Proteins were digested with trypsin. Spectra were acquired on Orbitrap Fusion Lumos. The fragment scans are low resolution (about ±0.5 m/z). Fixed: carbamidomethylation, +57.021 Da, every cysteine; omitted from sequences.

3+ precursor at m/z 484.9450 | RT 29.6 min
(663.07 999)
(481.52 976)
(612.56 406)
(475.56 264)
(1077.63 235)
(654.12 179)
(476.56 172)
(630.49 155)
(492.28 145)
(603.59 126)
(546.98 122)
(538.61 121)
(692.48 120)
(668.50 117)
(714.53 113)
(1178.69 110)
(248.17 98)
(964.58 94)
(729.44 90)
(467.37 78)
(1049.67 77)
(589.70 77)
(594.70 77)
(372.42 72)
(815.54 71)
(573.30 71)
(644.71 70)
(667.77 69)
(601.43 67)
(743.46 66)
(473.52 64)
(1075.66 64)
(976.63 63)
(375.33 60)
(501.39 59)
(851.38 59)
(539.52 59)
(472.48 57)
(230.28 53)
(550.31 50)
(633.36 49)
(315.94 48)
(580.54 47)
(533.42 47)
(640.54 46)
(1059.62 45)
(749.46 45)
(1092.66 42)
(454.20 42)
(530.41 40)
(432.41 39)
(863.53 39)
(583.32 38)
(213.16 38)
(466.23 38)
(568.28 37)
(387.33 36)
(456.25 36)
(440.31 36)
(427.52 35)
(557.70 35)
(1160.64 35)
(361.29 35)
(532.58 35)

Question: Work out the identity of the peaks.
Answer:
ion	m/z
b2-NH3	213.16
y2	248.17
y3	361.29
y4	432.41
y8²⁺	481.52
b4	492.28
b9²⁺	546.98
b10²⁺ or y10-H2O²⁺	603.59
y10²⁺	612.56
b11²⁺ or y11-H2O²⁺	654.12
y11²⁺	663.07
y6	692.48
b6-H2O	743.46
b9	1092.66

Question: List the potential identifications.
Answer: KTFDLRPYALTK
Assignment confidence: 0.99
Alternative assignments: none close

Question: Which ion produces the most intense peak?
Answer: m/z 663.07 is identified as y11²⁺, representing the last 11 residues (TFDLRPYALTK), charge 2+.

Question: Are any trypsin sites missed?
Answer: Missed cleavage count: 1; located after K1.

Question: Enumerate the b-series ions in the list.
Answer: b4 and b9.

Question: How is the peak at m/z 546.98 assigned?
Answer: m/z: 546.98 | Ion: b9²⁺ | Description: the first 9 residues (KTFDLRPYA), charge 2+